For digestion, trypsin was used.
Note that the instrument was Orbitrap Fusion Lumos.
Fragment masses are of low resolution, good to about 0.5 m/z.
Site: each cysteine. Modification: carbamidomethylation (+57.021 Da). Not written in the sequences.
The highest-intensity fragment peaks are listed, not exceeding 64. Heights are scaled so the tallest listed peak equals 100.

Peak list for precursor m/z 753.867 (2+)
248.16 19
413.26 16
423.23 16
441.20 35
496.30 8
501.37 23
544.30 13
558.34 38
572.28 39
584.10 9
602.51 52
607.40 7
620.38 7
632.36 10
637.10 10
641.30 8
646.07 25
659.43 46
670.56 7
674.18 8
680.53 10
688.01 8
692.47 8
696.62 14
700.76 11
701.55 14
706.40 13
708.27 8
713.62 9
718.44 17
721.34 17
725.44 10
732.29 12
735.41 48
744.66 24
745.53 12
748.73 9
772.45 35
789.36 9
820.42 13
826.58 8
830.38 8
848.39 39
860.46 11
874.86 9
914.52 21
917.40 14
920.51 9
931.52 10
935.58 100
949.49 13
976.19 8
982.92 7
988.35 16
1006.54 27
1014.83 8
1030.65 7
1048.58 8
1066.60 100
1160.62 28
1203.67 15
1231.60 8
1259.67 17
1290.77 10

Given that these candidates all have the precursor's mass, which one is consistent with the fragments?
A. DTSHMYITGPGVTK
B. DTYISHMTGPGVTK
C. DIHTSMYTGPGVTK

It is A, DTSHMYITGPGVTK. How many b and y ions does each candidate match? 21 for A, 14 for B and 11 for C.

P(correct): 99%
Identified fragments: 248.16 (y2); 501.37 (y5); 558.34 (y6); 659.43 (y7); 772.45 (y8); 935.58 (y9); 1066.60 (y10); 1203.67 (y11); 602.51 (y11²⁺); 1290.77 (y12); 646.07 (y12²⁺); 696.62 (y13²⁺); 441.20 (b4); 572.28 (b5); 735.41 (b6); 848.39 (b7); 949.49 (b8); 1006.54 (b9); 1160.62 (b11); 1259.67 (b12); 1048.58 (y10-H2O); 423.23 (b4-H2O); 830.38 (b7-H2O); 931.52 (b8-H2O); 413.26 (a4); 544.30 (a5); 820.42 (a7); 1231.60 (a12)